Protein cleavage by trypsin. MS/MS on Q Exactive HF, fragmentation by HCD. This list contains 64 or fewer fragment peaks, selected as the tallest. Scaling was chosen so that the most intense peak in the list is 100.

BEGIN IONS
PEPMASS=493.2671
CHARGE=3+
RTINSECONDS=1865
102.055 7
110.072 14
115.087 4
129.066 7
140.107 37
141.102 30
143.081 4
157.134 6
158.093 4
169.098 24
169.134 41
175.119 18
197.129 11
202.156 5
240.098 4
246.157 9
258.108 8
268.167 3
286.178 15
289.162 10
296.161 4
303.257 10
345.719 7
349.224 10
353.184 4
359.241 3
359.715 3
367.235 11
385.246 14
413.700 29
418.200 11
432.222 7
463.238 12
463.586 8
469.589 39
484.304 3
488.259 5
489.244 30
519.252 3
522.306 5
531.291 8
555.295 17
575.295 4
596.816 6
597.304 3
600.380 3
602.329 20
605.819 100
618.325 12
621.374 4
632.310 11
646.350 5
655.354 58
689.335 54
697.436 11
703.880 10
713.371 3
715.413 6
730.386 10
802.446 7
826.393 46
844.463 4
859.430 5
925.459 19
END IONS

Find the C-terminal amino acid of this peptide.
That is arginine (R).

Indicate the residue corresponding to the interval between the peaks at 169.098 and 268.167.
It works out to 99.069, which fits valine (V) (residue mass 99.068).

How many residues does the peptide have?
Residue count: 15.

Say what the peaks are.
y1 +R at 175.119 | y5 at 488.259 | y6 +S at 575.295 | y7 +G at 632.310 | y8 +G at 689.335 | y9 +H at 826.393 | y9^2 at 413.700 | y10 +V at 925.459 | y10^2 at 463.238 | y11^2 +K(prop) at 555.295 | y12^2 +T at 605.819 | y13^2 +V at 655.354 | y14^2 +P at 703.880 | y14^3 at 469.589 | b2 +AP at 169.098 | b3 +V at 268.167 | y1-NH3 at 158.093 | y12-H2O^2 at 596.816 | y12-NH3^2 at 597.304 | y13-H2O^2 at 646.350 | a2 at 141.102 | internal-GA at 129.066 | internal-PV-CO at 169.134 | internal-PV at 197.129 | internal-TK(prop) at 286.178 | internal-VTK(prop)-H2O at 367.235 | internal-VTK(prop) at 385.246 | internal-TK(prop)VH at 522.306 | Imm-H at 110.072

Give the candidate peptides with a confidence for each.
{"APVTK(prop)VHGGSGGAQR": "90%"}